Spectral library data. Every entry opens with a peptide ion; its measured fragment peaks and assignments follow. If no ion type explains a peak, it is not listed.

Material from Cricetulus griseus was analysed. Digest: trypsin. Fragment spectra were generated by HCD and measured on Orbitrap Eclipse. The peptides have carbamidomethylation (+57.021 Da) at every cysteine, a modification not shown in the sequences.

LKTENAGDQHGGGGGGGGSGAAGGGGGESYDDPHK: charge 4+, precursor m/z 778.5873
235.12	14	int(PH)
242.19	16	b2
284.17	10	y2
381.22	73	y3
387.68	7	y6 2+
496.25	18	y4
524.22	9	y9 2+
546.58	9	b19 3+
552.73	20	y10 2+
565.59	9	b20 3+
565.92	12	b20 3+ M+1
581.24	38	y11 2+
609.76	20	y12 2+
611.27	22	y5
638.26	37	y13 2+
650.96	11	b24 3+
673.78	28	y14 2+
690.32	13	b15 2+
718.82	21	b16 2+
737.80	10	y16 2+
747.34	12	b17 2+
774.09	11	p-H2O 4+
774.34	35	y6
775.85	24	b18 2+
810.36	10	b19-H2O 2+
819.36	17	b19 2+
829.40	10	b8
838.87	31	b20-H2O 2+
847.88	100	b20 2+
861.37	69	y7
874.39	23	b21-H2O 2+
883.39	96	b21 2+
910.39	14	b22-NH3 2+
918.91	33	b22 2+
947.42	9	b23 2+
947.93	14	b23 2+ M+1
975.93	11	b24 2+
990.42	13	y8
991.42	14	y8 M+1
995.44	8	b25-H2O 2+
1004.44	10	b25 2+
1047.44	26	y9
1104.46	27	y10
1161.48	37	y11
1218.49	29	y12
1275.52	78	y13
1346.57	25	y14
Reliability: 99%

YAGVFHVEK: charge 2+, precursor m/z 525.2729
110.07	7	immonium H
120.08	4	immonium F
129.10	18	y1-H2O
130.09	4	y1-NH3
136.08	100	immonium Y
147.11	8	y1
157.10	3	int(GV)
207.11	59	a2
235.11	24	b2
237.13	3	int(HV)
258.14	4	y2-H2O
276.15	2	y2
285.13	4	int(FH)
292.13	13	b3
330.18	2	y5 2+
366.18	2	int(HVE)
375.22	5	y3
379.71	2	y6 2+
384.20	7	int(VFH)
408.22	8	y7 2+
441.22	7	int(GVFH)
443.74	7	y8 2+
483.27	4	int(VFHV)
512.28	12	y4
659.35	24	y5
675.33	3	b6
758.41	4	y6
797.43	1	y7-H2O
815.44	51	y7
868.46	2	y8-H2O
886.48	27	y8
Reliability: 99%

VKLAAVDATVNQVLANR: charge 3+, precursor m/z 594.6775
175.12	16	y1
228.17	7	b2
237.15	5	y4 2+
243.11	12	int(NQ)
360.20	33	y3
426.25	5	b9-H2O 2+
473.28	100	y4
483.33	7	b5
572.35	46	y5
582.40	6	b6
697.42	8	b7
700.41	19	y6
768.46	8	b8
797.43	17	y7-NH3
814.45	51	y7
851.50	25	b9-H2O
869.50	27	b9
913.51	14	y8
Reliability: 99%

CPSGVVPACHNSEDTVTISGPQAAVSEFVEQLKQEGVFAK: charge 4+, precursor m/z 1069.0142
341.18	9	int(PSGV)
345.12	18	b3
365.22	16	y3
402.14	8	b4
440.25	9	int(PSGVV)
473.22	12	a5
501.21	38	b5
521.31	13	y5
572.29	12	a6
590.25	11	b11 2+
600.28	59	b6
650.34	8	y6
735.71	16	y20 3+
755.80	16	b14 2+
778.41	12	y7
797.32	31	b15-H2O 2+
806.32	28	b15 2+
846.85	19	b16-H2O 2+
855.86	24	b16 2+
869.95	13	y15 2+
897.38	52	b17-H2O 2+
906.39	19	b17 2+
953.91	18	b18-H2O 2+
955.00	21	y17 2+
990.52	16	y18 2+
997.45	10	b19-H2O 2+
1025.95	8	b20-H2O 2+
1064.51	8	p-H2O 4+
1064.76	16	p-NH3 4+
1065.02	12	p-NH3 4+ M+1
1103.08	46	y20 2+
1131.59	68	y21 2+
1147.64	13	y10
1175.11	100	y22 2+
1225.26	38	y34 3+
1231.65	24	y23 2+
1258.29	12	y35 3+
1276.67	19	y11
1282.17	58	y24 2+
1331.70	16	y25 2+
1375.75	13	y12
1382.24	8	y26 2+
1522.80	14	y13
1738.89	30	y15
1837.96	13	y16
1909.00	10	y17
Reliability: 99%

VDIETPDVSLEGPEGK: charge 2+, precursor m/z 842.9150
187.07	7	int(EG)
201.12	12	int(SL)
213.09	10	int(PD)
215.10	12	b2
215.14	9	int(IE-CO)
243.13	40	int(IE)
328.19	11	b3
344.18	6	int(IET)
358.16	7	int(DIE)
430.23	8	y4
457.23	11	b4
487.25	25	y5
540.26	9	b5-H2O
558.27	11	b5
564.28	9	y11 2+
614.80	8	y12 2+
616.29	9	y6
729.38	8	y7
816.40	17	y8
833.92	11	p-H2O 2+
834.40	17	p-NH3 2+
915.48	9	y9
1030.51	8	y10
1109.55	6	y11-H2O
1110.53	7	y11-NH3
1127.55	100	y11
1228.60	36	y12
1357.65	20	y13
Reliability: 99%